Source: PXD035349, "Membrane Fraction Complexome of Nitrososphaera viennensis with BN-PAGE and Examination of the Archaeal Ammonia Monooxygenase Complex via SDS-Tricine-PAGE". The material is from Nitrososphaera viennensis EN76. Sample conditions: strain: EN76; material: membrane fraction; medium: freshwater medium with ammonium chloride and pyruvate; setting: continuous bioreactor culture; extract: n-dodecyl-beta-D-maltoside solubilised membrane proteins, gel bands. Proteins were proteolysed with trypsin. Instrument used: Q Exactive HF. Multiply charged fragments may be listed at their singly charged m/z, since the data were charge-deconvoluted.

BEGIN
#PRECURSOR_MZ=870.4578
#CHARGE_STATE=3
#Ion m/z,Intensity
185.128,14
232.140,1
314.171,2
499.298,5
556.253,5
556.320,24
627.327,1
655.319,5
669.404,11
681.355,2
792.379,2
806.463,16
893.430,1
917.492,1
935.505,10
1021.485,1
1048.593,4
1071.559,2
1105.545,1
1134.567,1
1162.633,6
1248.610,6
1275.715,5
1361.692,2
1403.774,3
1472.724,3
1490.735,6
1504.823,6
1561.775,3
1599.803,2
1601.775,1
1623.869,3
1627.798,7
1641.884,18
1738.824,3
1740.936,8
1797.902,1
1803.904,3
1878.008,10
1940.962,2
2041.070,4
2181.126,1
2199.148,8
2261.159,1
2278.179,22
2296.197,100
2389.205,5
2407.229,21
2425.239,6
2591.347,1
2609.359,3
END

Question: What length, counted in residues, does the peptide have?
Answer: It has 24 residues.

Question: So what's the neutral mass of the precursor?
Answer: Evaluating 3 × (m/z − 1.00728) gives 2608.352 Da.

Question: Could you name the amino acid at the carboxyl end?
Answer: R (arginine).

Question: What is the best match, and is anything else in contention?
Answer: ALEPGTYHVHTQLNIEHIGPGLGR - 99%

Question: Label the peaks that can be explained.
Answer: 2296.197 [y21], 556.320 [y6], 2278.179 [y21-H2O], 2407.229 [y22-H2O], 1641.884 [y15], 806.463 [y8], 185.128 [b2], 669.404 [y7], 935.505 [y9], 1878.008 [y17], 1740.936 [y16], 2199.148 [y20], 2425.239 [y22], 1162.633 [y11], 1504.823 [y14], 1275.715 [y12], 655.319 [int. PGTYHV], 499.298 [y5], 556.253 [int. PGTYH], 2041.070 [y18], 1048.593 [y10], 1623.869 [y15-H2O], 1561.775 [b14], 2609.359 [precursor], 1403.774 [y13], 1803.904 [b16], 1940.962 [b17], 1071.559 [y19++], 314.171 [b3], 917.492 [y9-H2O], 2181.126 [y20-H2O], 232.140 [y2], 1105.545 [b10]

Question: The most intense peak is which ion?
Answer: The annotation at m/z 2296.197 is y21, which stands for the last 21 residues (PGTYHVHTQLNIEHIGPGLGR), charge 1+.

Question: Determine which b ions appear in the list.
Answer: b2, b3, b10, b14, b16 and b17.

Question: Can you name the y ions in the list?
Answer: y2, y5, y6, y7, y8, y9, y10, y11, y12, y13, y14, y15, y16, y17, y18, y19, y20, y21 and y22.